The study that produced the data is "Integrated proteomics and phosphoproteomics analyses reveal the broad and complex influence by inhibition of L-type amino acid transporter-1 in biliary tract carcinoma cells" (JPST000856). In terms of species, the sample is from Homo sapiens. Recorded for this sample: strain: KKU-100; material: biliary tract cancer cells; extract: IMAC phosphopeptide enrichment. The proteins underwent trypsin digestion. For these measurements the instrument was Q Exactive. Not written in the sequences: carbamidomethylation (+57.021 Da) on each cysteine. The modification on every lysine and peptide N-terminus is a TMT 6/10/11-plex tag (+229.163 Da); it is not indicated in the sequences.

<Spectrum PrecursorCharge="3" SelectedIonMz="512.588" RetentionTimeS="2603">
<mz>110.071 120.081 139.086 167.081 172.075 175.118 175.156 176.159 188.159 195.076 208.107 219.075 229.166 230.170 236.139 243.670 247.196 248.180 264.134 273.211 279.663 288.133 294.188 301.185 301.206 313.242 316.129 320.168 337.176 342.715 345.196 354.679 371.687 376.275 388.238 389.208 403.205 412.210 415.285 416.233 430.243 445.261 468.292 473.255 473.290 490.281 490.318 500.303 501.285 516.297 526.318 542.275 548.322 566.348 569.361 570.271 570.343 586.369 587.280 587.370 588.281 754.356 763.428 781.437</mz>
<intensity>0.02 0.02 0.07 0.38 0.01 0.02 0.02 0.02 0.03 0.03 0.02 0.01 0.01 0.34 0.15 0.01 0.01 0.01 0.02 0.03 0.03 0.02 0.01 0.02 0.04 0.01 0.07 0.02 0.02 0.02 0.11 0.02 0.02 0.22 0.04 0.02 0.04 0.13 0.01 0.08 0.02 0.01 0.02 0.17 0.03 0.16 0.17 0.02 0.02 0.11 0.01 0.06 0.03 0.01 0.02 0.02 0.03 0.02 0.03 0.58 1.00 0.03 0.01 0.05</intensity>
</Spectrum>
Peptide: DAGDPS[Phospho]PPNK (0.99)
Elemental formula: C57[13C]8H105N14[15N]2O24P | Calculated mass: 1534.7434 Da | Intensity explained: 60% | Backbone bonds with an ion: 8 of 9 | Protein: WW domain-containing adapter protein with coiled-coil (WAC, Q9BTA9) | Protein's organism: Homo sapiens | Neutral mass: 1534.742 Da
Ions assigned:
mz,ion
376.275,y(1)
490.318,y(2)
587.370,y(3)
294.188,y(3)++
342.715,y(4)++
345.196,b(1)
416.233,b(2)
473.255,b(3)
588.281,b(4)
473.290,y(2)-NH3
569.361,y(3)-H2O
570.343,y(3)-NH3
587.280,y(9)-H2O++
570.271,b(4)-H2O
754.356,b(6)-H3PO4
388.238,a(2)
445.261,a(3)
230.170,intact tag